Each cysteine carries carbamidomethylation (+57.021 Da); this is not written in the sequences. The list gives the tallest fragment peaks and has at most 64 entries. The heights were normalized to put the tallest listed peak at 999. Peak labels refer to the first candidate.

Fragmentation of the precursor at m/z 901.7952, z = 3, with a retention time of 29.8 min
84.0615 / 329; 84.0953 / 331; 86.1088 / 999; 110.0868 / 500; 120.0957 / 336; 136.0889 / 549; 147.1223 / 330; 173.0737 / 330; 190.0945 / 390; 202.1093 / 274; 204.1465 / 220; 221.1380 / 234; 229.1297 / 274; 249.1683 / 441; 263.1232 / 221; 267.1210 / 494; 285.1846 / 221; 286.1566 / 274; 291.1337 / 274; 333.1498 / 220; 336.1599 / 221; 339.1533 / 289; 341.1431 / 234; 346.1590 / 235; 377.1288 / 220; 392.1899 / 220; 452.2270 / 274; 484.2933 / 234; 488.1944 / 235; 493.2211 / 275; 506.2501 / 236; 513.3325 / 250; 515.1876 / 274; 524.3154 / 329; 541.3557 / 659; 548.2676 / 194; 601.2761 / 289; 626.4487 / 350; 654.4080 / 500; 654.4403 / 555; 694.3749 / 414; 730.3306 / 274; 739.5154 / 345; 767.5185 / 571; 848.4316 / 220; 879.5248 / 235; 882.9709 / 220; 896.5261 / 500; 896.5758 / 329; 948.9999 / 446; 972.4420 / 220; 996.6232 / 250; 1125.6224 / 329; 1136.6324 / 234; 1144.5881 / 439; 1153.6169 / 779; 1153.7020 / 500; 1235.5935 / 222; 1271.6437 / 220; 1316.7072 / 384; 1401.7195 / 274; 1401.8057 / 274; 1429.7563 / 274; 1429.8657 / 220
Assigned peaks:
internal LYD: 392.1899
internal HSNL: 452.2270
b5-NH3: 524.3154
b5: 541.3557
b6: 654.4403
y12++: 694.3749
a7: 739.5154
b7: 767.5185
b14++: 848.4316
b8-NH3: 879.5248
b15-H2O++: 882.9709
b8: 896.5758
b16++: 948.9999
b10-NH3: 1136.6324
b19++: 1144.5881
b10: 1153.6169
b11: 1316.7072
a12: 1401.8057
b12: 1429.7563
Top candidate: RLSALLLEQEYLEHSNLYDLLNG
Confidence: fairly confident
Other candidates: none found
PTMs: none | Formula: C121H191N31O39 | Calculated mass: 2702.3915 Da | Precursor mass error: -10.3 ppm | Share of listed intensity explained: 34% | Cleavages seen: 10 of 22 | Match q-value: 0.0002 | Precursor neutral mass: 2702.364 Da

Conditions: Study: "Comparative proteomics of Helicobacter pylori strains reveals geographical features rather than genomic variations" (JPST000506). Sample conditions: organism: Helicobacter pylori. Digestion was done with trypsin.